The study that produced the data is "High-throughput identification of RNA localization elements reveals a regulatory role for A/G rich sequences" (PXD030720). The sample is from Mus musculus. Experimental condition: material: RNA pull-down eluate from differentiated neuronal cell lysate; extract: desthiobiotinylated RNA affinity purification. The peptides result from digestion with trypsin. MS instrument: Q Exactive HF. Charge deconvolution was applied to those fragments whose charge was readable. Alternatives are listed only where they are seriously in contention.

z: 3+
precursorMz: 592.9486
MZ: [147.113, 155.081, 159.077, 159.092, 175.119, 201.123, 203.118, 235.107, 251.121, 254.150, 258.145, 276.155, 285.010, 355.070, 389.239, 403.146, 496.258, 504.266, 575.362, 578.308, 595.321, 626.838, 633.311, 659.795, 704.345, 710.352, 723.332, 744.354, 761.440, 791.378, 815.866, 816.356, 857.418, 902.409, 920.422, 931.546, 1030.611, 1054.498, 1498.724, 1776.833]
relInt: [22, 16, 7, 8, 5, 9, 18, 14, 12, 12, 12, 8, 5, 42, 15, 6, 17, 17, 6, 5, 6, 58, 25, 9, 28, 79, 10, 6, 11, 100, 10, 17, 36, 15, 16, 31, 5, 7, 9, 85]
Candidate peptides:
- KFGYVDFESAEDLEK (secure)
Mods: none; Elemental formula: C81H117N17O28; Calculated mass: 1775.8254 Da; Matched intensity: 64%; Taxon: Mus musculus
Labelled peaks: y1 = 147.113; y2 = 276.155; y3 = 389.239; y4 = 504.266; y5 = 633.311; y6 = 704.345; y7 = 791.378; y8 = 920.422; b4 = 496.258; b5 = 595.321; b6 = 710.352; b7 = 857.418; b14++ = 815.866; y2-H2O = 258.145; y8-H2O = 902.409; y14-NH3++ = 816.356; precursor = 1776.833; int SA = 159.077; int SAED = 403.146